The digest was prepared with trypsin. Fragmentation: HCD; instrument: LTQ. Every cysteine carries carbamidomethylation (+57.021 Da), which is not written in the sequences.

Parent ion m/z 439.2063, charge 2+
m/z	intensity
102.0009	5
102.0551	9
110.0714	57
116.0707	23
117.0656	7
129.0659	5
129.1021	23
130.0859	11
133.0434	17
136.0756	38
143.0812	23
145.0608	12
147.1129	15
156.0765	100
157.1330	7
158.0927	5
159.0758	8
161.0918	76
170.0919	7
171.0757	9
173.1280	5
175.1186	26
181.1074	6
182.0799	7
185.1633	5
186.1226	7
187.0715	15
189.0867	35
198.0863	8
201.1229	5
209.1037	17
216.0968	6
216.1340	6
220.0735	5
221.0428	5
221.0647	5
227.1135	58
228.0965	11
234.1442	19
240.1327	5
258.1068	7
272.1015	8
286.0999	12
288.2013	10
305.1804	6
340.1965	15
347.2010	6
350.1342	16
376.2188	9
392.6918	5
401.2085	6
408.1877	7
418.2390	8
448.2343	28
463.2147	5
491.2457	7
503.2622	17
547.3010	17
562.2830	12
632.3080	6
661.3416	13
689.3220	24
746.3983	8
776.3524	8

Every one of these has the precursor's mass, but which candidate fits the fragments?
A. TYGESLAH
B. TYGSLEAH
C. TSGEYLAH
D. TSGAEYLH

C, namely TSGEYLAH.

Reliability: very high, 99%
What each peak is: {"y1": 156.0765, "y2": 227.1135, "y3": 340.1965, "y4": 503.2622, "y5": 632.3080, "y6": 689.3220, "y7": 776.3524, "b2": 189.0867, "y2-H2O": 209.1037, "b2-H2O": 171.0757, "b3-H2O": 228.0965, "a2": 161.0918, "int. SG-CO": 117.0656, "int. SG": 145.0608, "int. GE-CO": 159.0758, "int. GE": 187.0715, "int. GEY": 350.1342, "int. GEYL": 463.2147, "imm. E": 102.0551, "imm. H": 110.0714, "imm. Y": 136.0756}